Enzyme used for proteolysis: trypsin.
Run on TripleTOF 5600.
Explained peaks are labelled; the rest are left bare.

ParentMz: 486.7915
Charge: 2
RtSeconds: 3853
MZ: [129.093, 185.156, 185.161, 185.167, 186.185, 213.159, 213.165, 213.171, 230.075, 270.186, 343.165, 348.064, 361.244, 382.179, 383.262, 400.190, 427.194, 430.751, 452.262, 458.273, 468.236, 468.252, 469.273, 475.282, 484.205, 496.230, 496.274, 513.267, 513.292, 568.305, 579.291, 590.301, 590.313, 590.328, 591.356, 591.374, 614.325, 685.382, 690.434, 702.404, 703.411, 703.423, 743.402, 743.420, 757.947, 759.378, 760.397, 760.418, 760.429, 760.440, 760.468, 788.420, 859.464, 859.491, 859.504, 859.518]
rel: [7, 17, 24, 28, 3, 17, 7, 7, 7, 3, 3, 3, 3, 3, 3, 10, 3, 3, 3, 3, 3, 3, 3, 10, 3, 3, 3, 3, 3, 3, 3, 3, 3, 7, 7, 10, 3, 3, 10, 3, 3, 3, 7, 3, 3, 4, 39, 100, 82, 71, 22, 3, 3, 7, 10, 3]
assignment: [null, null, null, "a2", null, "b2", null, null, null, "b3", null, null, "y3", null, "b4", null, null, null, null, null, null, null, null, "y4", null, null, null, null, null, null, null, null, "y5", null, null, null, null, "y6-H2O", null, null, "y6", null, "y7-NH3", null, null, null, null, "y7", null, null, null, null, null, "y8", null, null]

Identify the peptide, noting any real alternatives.
LVGLDNLTK [secure, 99%]

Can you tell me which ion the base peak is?
What appears at m/z 760.418 is y7, namely the last 7 residues (GLDNLTK), charge 1+.

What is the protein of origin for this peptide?
Uncharacterized membrane protein ycf78 (ycf78, P36495), residues 1376 to 1384; the same sequence is also encoded elsewhere (other genes: 4).